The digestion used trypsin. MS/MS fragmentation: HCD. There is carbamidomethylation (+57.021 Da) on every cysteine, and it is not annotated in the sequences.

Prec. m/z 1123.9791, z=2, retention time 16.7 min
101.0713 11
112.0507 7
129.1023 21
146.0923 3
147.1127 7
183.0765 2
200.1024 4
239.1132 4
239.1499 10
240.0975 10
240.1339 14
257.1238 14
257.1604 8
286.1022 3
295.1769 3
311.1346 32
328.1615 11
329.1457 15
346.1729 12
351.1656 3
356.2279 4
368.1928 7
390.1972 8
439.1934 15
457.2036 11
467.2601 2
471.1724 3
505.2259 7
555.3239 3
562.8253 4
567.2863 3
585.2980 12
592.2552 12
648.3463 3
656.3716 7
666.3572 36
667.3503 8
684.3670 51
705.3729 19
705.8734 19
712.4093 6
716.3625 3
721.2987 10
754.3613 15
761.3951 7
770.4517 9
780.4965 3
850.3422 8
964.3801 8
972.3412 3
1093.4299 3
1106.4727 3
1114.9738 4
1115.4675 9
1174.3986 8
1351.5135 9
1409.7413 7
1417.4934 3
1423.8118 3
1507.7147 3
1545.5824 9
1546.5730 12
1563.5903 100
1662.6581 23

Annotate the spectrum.
147.1127 y1+
390.1972 y3+
505.2259 y4+
592.2552 y5+
721.2987 y6+
850.3422 y7+
964.3801 y8+
1093.4299 y9+
1351.5135 y11+
1563.5903 y13+
1662.6581 y14+
329.1457 b3+
457.2036 b4+
585.2980 b5+
684.3670 b6+
129.1023 y1-H2O+
1545.5824 y13-H2O+
1546.5730 y13-NH3+
183.0765 b2-H2O+
311.1346 b3-H2O+
439.1934 b4-H2O+
567.2863 b5-H2O+
666.3572 b6-H2O+
656.3716 a6+
1114.9738 parent-H2O++
1115.4675 parent-NH3++
200.1024 AQ internal
257.1238 QQ internal
257.1604 QK internal
328.1615 AQQ internal
356.2279 QKV internal
471.1724 PDEE internal
101.0713 Q immonium

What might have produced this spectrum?
EAQQKVPDEEENEESDNEK
Confidence: very high, 99%

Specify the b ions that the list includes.
b3, b4, b5 and b6.

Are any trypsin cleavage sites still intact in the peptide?
Yes, 1: after K5.